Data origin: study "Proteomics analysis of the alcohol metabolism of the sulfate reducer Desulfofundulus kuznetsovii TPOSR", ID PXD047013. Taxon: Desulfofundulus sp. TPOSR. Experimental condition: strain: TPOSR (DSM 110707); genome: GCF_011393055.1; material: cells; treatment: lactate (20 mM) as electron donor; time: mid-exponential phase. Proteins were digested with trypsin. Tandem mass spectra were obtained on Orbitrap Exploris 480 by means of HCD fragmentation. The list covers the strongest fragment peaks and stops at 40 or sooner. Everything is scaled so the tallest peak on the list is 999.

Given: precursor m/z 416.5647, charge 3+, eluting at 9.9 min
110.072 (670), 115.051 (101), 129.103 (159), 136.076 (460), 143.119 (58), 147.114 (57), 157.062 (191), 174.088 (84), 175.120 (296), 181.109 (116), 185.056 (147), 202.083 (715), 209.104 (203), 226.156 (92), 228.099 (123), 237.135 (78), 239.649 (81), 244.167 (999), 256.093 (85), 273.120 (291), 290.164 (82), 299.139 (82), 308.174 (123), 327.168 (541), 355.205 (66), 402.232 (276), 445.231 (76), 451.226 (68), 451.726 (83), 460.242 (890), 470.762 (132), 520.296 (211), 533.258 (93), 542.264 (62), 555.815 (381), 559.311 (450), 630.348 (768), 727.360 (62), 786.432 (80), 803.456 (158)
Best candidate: HAVHPVEFRR
Conf.: 99%
Mods: none
Mass error: +3.2 ppm
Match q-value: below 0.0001
Precursor neutral mass: 1246.672 Da
Fragment annotation:
m/z 110.072: immonium H
m/z 175.120: y1
m/z 181.109: a2
m/z 209.104: b2
m/z 239.649: y3^2+
m/z 290.164: b3-H2O
m/z 308.174: b3
m/z 402.232: y6^2+
m/z 445.231: b4
m/z 470.762: y7^2+
m/z 520.296: y8^2+
m/z 555.815: y9^2+
m/z 786.432: y6-NH3
m/z 803.456: y6